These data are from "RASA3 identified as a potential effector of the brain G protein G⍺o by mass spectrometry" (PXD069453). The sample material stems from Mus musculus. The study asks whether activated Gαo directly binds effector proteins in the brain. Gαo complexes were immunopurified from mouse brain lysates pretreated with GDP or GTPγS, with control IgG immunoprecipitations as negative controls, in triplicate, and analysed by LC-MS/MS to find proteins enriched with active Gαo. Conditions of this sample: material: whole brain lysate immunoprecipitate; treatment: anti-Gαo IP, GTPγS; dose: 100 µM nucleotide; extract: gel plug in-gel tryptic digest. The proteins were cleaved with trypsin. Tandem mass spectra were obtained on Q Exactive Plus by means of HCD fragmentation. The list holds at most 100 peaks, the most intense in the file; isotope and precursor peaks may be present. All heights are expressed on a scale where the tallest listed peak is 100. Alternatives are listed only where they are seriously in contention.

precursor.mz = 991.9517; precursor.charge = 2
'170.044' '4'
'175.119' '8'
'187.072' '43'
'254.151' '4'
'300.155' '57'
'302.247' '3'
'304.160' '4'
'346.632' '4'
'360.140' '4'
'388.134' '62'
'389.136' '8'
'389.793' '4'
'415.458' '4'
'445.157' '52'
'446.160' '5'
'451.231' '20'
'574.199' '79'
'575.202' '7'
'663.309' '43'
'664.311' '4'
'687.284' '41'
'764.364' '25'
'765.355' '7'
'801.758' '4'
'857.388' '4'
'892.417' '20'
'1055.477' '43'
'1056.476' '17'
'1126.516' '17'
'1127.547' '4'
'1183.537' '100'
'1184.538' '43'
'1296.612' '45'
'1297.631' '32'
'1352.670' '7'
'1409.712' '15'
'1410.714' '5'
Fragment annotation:
y1 +R	175.119
y2 +E	304.160
y3 +F	451.231
y5 +PD	663.309
y6 +T	764.364
y7 +Q	892.417
y8 +Y	1055.477
y9 +A	1126.516
y10 +G	1183.537
y11 +L	1296.612
y12 +I	1409.712
b3 +C[+39.9949]ML	388.134
b4 +G	445.157
b5 +E	574.199
b6 +I	687.284
b8 +LG	857.388
a3	360.140
int. GE	187.072
int. LGE	300.155
b3 isotope	389.136
b4 isotope	446.160
b5 isotope	575.202
y5 isotope	664.311
y8 isotope	1056.476
y10 isotope	1184.538
y12 isotope	1410.714
Sequence: C[+39.9949]MLGEILGAYQTPDFER
Confidence in the match: moderate, 70%
Could also be: anything else (very weak, 30%)
Measured neutral mass: 1981.889 Da